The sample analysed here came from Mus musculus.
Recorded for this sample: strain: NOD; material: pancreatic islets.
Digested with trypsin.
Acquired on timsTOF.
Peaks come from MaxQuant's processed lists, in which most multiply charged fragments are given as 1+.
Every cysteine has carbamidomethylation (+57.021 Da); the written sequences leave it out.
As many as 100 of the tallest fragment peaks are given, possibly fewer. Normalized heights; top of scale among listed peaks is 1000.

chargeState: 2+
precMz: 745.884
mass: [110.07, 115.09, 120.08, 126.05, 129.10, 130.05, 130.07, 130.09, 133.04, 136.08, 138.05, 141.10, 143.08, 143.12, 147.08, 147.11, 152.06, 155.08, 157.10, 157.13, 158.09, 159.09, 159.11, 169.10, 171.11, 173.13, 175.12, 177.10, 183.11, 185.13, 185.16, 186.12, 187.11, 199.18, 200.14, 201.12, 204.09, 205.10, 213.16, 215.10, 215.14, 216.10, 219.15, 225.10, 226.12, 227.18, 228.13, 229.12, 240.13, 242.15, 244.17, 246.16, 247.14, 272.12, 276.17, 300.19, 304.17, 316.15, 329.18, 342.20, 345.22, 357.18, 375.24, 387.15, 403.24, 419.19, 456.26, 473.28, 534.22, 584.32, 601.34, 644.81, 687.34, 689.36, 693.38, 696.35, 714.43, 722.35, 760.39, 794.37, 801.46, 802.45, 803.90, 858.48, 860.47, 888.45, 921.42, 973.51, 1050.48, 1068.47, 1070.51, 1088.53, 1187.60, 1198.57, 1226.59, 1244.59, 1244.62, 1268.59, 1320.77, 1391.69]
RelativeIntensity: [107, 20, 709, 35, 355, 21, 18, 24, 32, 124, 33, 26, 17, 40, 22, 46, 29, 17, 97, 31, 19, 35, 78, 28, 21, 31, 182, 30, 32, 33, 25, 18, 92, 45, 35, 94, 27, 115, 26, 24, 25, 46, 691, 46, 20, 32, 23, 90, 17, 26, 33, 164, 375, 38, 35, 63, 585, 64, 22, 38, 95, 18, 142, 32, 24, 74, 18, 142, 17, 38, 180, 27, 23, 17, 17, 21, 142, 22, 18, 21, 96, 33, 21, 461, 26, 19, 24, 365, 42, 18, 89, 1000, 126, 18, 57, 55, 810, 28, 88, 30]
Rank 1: VFGVDDGSLQQVAR (firm)
PTMs: none; Chemical formula: C64H103N19O22; Calculated monoisotopic mass: 1489.7525 Da; Organism: Mus musculus; Precursor neutral mass: 1489.753 Da; Order not fixed by the main ion series: none
Fragment assignments: 175.12 y(1), 246.16 y(2), 345.22 y(3), 473.28 y(4), 601.34 y(5), 714.43 y(6), 801.46 y(7), 858.48 y(8), 973.51 y(9), 1088.53 y(10), 1187.60 y(11), 1244.62 y(12), 1391.69 y(13), 696.35 y(13)++, 247.14 b(2), 304.17 b(3), 403.24 b(4), 158.09 y(1)-NH3, 456.26 y(4)-NH3, 584.32 y(5)-NH3, 687.34 y(13)-H2O++, 219.15 a(2), 276.17 a(3), 375.24 a(4), 129.10 GV-CO internal, 143.12 VA-CO internal, 157.10 GV internal, 171.11 VA internal, 173.13 SL-CO internal, 177.10 FG-CO internal, 183.11 SL-H2O internal, 187.11 VD-CO internal, 200.14 QV-CO internal, 201.12 SL internal, 205.10 FG internal, 215.10 VD internal, 228.13 QV internal, 242.15 LQ internal, 272.12 GVD internal, 329.18 SLQ internal, 387.15 GVDD internal, 419.19 FGVD internal, 120.08 immonium F